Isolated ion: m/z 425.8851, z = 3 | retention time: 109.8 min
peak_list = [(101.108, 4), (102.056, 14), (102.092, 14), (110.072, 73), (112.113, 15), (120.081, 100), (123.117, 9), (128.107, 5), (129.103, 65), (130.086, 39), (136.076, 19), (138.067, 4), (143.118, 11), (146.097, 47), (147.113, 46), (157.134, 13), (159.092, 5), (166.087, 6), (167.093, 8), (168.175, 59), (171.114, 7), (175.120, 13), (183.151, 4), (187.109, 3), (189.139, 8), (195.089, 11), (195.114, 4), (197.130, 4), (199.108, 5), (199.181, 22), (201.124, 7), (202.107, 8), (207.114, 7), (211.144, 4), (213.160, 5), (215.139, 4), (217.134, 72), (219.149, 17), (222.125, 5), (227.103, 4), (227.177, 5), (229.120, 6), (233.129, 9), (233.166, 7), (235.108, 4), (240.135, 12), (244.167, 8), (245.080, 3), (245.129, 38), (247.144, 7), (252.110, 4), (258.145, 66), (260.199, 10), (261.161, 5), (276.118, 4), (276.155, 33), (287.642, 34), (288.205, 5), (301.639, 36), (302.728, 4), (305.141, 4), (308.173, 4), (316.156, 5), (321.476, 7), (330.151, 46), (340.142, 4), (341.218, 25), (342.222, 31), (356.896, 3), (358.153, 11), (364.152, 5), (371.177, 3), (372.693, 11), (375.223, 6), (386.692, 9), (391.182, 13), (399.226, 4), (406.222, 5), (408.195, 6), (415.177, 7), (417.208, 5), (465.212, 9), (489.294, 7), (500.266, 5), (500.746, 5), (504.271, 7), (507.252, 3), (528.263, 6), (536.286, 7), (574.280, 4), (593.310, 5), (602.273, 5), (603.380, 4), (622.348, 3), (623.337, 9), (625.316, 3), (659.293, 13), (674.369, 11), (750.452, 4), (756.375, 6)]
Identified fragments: immonium F 120.081, immonium H 110.072, a2 217.134, y2-18 258.145, y1-18 129.103, a1 146.097, y1 147.113, b6^2 330.151, y1-17 130.086, b2 245.129, b5^2 301.639, y2 276.155, internal LI-28 199.181, immonium Y 136.076, immonium E 102.056, y3 391.182, b6 659.293, internal GH 195.089, internal GL-28 143.118, y6 674.369, internal YGH 358.153, b4 465.212, b7^2 386.692, internal GH-28 167.093, internal ID-28 201.124, internal AY-28 207.114, y4 504.271, internal GL 171.114, internal ID 229.120, b3 408.195, b5 602.273, internal LI 227.177, y7^2 406.222, b9^2 500.746, internal HGL 308.173, internal GHG 252.110, internal GLID 399.226, a5 574.280, immonium K 101.108, internal AY 235.108, y9-18^2 507.252
Suggested sequence: (+26)-FAYGHGLIDEK, probability 0.85
PTMs: an acetaldehyde adduct on the N-terminus; Calculated mass: 1274.6295 Da; Share of listed intensity explained: 64%; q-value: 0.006; Taxon: Caenorhabditis elegans; Precursor neutral mass: 1274.633 Da; Order taken from the database: F1-A2

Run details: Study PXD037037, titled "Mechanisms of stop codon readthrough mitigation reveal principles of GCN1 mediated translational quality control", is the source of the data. Organisms in this study: Caenorhabditis elegans and Homo sapiens. Proteins were digested with trypsin. The fragmentation method was HCD, and the measurements were made on Q Exactive HF.